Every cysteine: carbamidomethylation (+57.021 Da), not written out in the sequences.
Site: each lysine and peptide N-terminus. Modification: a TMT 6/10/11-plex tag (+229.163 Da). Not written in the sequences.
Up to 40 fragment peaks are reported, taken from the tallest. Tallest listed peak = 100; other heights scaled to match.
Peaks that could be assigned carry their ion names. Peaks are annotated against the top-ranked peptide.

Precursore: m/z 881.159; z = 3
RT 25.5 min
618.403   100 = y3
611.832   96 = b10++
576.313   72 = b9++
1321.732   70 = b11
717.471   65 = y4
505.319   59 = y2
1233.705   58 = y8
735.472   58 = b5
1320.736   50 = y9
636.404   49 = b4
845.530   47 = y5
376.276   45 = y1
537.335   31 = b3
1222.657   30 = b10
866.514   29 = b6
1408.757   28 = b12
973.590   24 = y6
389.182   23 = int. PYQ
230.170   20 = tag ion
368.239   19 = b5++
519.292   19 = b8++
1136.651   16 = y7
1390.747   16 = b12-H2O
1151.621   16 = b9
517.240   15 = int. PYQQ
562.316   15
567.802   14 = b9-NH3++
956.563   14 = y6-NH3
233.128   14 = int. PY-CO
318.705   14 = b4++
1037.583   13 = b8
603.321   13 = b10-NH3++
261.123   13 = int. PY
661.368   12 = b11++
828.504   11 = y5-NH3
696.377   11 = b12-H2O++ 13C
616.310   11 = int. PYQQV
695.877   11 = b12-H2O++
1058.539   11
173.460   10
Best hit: LGHVVMGNNAVSPYQQVIEK
Match confidence: almost certain, 99%
Other possibilities: none
Formula: C112[13C]8H195N29[15N]2O33S
Theoretical neutral mass: 2640.4463 Da
Cleavages seen: 16 of 19
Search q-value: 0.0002
Source protein: Eukaryotic translation initiation factor 3 subunit E (EIF3E, P60228)
Protein positions: 388-407
Order taken from the database: L1-H3, G7-N8

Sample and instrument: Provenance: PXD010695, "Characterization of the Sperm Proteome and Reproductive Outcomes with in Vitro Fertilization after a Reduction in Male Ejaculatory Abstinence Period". The biological material was derived from Homo sapiens. Conditions of this sample: material: sperm from semen; clinical group: normal. The digesting enzyme was trypsin. Precursors were fragmented using HCD; instrument: Orbitrap Fusion.